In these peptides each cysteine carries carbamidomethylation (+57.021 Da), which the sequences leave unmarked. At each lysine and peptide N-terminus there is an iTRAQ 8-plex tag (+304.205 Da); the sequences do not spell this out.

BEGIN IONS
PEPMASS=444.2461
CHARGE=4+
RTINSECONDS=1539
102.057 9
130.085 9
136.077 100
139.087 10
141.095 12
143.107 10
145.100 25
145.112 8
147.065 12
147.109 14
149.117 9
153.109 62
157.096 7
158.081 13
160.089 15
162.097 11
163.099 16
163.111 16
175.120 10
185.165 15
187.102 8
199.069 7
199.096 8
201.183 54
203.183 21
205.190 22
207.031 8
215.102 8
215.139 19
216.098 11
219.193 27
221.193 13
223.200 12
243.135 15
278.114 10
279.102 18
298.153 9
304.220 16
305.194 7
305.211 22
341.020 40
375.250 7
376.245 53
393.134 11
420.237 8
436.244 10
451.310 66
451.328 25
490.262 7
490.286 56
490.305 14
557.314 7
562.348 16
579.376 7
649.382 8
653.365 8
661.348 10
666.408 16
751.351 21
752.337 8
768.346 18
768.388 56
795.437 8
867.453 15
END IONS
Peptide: AVSEIMEMQK
Match confidence: 90%
Formula: C62[13C]14H132N18[15N]2O23S2 | Monoisotopic mass: 1772.9626 Da | Explained intensity: 14% | Bonds covered: 5 of 9 | Protein: IKBKB interacting protein (IKBIP, A0ABI7Z4U2) | Protein positions: 387-396 | Species: Felis catus | Observed mass: 1772.955 Da
Annotation: 451.310 = y1 +K, 579.376 = y2 +Q, 420.237 = y4++ +EM, 376.245 = b1 +A, 562.348 = b3 +VS, 305.211 = cleaved tag

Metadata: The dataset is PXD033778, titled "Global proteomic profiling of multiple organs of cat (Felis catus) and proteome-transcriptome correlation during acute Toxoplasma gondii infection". This one is from Felis catus. The sample: time: 7 days post-infection. Digestion of the proteins employed trypsin. MS used: TripleTOF 5600.